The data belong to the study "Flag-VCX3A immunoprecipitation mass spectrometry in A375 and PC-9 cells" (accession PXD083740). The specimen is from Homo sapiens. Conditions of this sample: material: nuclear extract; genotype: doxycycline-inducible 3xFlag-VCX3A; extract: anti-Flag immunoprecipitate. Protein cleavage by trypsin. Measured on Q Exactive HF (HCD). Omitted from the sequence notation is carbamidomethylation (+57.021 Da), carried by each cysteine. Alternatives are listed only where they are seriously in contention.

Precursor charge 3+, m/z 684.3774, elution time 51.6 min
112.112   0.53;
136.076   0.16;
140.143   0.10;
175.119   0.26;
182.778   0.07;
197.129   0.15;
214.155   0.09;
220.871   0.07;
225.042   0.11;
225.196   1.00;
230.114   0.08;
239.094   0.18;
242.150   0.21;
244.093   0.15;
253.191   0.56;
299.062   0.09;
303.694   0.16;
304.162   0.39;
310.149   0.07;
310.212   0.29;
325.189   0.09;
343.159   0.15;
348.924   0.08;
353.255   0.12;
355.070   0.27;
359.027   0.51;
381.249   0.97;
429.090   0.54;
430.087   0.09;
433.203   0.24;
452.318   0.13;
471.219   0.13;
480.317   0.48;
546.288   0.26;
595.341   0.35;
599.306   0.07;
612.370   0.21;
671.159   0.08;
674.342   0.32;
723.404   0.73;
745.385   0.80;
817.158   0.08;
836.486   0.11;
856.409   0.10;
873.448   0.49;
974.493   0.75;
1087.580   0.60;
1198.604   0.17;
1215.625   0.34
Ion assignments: 175.119 [y1], 304.162 [y2], 433.203 [y3], 546.288 [y4], 674.342 [y5], 745.385 [y6], 873.448 [y7], 974.493 [y8], 1087.580 [y9], 1215.625 [y10], 253.191 [b2], 310.212 [b3], 381.249 [b4], 480.317 [b5], 595.341 [b6], 723.404 [b7], 836.486 [b8], 856.409 [y7-NH3], 1198.604 [y10-NH3], 112.112 [a1], 225.196 [a2], 353.255 [a4], 214.155 [int QI-CO], 230.114 [int TQ], 242.150 [int QI], 244.093 [int DQ], 343.159 [int VDQ]
Match: [Delta:H(2)C(2)]-IIGAVDQIQLTQAQLEER
Certainty: 0.90
Other possibilities: n/a
Monoisotopic mass: 2050.1059 Da | Mass error: +2.2 ppm | Intensity explained: 75% | Bond coverage: 16 of 17 | From protein: Caveolae-associated protein 1 (CAVIN1, Q6NZI2) | Position in protein: 61-78